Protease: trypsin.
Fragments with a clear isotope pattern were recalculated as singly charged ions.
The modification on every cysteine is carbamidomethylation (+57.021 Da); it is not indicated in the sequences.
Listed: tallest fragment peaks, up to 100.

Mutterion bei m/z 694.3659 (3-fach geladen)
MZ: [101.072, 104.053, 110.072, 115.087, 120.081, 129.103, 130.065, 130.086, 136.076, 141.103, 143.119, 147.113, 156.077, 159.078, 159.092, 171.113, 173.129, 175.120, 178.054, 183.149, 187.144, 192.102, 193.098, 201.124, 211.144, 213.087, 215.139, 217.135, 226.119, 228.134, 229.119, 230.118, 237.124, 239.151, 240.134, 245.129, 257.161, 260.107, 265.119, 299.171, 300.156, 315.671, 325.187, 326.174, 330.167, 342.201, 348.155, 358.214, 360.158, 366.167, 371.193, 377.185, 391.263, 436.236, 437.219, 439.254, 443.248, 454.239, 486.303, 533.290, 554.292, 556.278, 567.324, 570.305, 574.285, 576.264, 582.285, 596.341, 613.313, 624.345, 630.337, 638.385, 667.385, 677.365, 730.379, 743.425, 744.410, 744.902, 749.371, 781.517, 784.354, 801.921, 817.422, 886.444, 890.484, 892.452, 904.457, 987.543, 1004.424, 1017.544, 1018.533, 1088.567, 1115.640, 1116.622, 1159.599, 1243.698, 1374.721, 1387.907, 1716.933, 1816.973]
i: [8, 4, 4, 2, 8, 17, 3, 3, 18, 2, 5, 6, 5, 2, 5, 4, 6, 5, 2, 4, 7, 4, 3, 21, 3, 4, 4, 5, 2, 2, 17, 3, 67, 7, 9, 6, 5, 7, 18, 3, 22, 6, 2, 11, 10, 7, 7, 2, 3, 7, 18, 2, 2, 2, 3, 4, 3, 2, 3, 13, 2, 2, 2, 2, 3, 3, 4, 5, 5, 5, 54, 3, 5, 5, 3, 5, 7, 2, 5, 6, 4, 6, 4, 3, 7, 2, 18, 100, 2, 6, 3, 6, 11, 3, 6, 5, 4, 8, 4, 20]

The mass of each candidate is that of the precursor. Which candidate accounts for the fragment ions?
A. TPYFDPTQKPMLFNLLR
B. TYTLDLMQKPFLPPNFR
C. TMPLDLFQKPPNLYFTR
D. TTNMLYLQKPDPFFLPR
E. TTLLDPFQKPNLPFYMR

Chosen: B (TYTLDLMQKPFLPPNFR). Matched b and y ions per candidate: 1 for A, 16 for B, 1 for C, 2 for D and 1 for E.

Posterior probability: 99%
Annotated peaks:
y(8): 987.54
a(2): 237.12
y(5): 630.34
int(LD-CO): 201.12
y(15): 1816.97
b(2): 265.12
imm. Y: 136.08
int(LD): 229.12
y(4): 533.29
y(9): 1115.64
int(TLD): 330.17
imm. Q: 101.07
imm. F: 120.08
int(LDL): 342.20
int(TL-CO): 187.14
b(3): 366.17
y(12)++: 744.41
b(3)-H2O: 348.16
y(7): 890.48
int(MQ): 260.11
int(PF): 245.13
y(5)++: 315.67
y(13)++: 801.92
int(QK): 257.16
y(6): 743.43
y(5)-NH3: 613.31
y(10): 1243.70
int(PF-CO): 217.14
y(1): 175.12
int(TL): 215.14
int(LP-CO): 183.15
y(11): 1374.72
imm. M: 104.05
int(DLM): 360.16
b(5)-H2O: 576.26
int(TLDL): 443.25
int(LP): 211.14
int(PFL): 358.21
y(3): 436.24